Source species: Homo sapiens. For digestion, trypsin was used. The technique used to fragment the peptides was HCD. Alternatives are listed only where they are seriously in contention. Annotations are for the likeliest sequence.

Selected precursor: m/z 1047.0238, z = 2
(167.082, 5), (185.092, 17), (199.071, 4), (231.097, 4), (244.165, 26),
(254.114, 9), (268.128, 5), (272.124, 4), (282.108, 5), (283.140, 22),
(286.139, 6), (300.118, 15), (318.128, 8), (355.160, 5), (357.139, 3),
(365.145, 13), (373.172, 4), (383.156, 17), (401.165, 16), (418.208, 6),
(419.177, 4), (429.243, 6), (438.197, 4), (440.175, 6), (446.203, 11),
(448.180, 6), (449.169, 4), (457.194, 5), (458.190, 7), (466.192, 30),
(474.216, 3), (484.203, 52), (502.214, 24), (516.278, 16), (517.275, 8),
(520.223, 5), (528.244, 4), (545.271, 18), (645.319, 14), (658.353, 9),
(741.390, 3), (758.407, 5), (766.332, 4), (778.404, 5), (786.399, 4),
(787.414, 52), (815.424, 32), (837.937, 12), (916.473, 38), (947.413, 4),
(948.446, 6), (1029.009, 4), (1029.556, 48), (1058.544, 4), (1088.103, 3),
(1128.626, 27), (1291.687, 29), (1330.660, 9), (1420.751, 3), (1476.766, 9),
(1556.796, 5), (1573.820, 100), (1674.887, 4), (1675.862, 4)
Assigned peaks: 244.165: y2+, 429.243: y4+, 516.278: y5+, 645.319: y6+, 758.407: y7+, 815.424: y8+, 916.473: y9+, 1029.556: y10+, 1128.626: y11+, 1291.687: y12+, 1476.766: y14+, 1573.820: y15+, 787.414: y15++, 837.937: y16++, 318.128: b3+, 419.177: b4+, 520.223: b5+, 1556.796: y15-NH3+, 778.404: y15-H2O++, 199.071: b2-H2O+, 300.118: b3-H2O+, 401.165: b4-H2O+, 502.214: b5-H2O+, 947.413: b9-H2O+, 283.140: internal-PGQ, 446.203: internal-PGQY, 545.271: internal-PGQYV, 658.353: internal-PGQYVL
ID: ESTTTPGQYVLTGLQ(deam)SGQPK (0.99)
Mods: deamidation on Q15
Molecular formula: C90H145N23O34
Theoretical neutral mass: 2092.0324 Da
Precursor error: +0.3 ppm
Residues whose order the peaks leave open: E1-T3, G7-Q8, G17-Q18, P19-K20